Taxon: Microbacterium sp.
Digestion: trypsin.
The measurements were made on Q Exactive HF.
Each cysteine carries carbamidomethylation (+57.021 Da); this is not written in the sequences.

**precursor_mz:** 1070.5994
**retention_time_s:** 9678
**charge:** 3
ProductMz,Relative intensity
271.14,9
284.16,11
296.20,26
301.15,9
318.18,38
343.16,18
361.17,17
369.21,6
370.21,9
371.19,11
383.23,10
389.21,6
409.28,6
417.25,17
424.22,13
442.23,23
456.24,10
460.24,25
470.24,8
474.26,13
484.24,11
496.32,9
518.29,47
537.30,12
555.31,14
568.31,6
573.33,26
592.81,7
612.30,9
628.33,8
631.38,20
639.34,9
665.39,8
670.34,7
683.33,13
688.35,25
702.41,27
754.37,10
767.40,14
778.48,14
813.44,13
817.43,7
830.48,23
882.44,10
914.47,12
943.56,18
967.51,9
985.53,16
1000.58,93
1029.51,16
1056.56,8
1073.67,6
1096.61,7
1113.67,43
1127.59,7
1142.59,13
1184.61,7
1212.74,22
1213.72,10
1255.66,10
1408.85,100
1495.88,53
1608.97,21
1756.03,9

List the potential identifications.
VSTTAIDPTVAAGAAQFLSPVVLGLQALTVNGK
Match confidence: 99%

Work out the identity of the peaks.
| m/z | ion |
|---|---|
| 1408.85 | y14 |
| 1000.58 | y10 |
| 1495.88 | y15 |
| 518.29 | y5 |
| 1113.67 | y11 |
| 318.18 | y3 |
| 702.41 | y7 |
| 573.33 | b6 |
| 296.20 | int PVV |
| 688.35 | b7 |
| 460.24 | b5 |
| 830.48 | y8 |
| 442.23 | b5-H2O |
| 1212.74 | y12 |
| 1608.97 | y16 |
| 631.38 | y6 |
| 943.56 | y9 |
| 361.17 | int STTA |
| 417.25 | y4 |
| 985.53 | b10 |
| 767.40 | b8-H2O |
| 555.31 | b6-H2O |
| 813.44 | y8-NH3 |
| 284.16 | int SPV |
| 371.19 | b4-H2O |
| 1255.66 | b14 |
| 383.23 | int SPVV |
| 271.14 | int AAQ |
| 301.15 | y3-NH3 |
| 1756.03 | y17 |
| 370.21 | int GLQA |
| 967.51 | b10-H2O |
| 1056.56 | b11 |
| 670.34 | b7-H2O |
| 1184.61 | b13 |
| 1127.59 | b12 |
| 409.28 | int PVVL |
| 369.21 | int PTVA |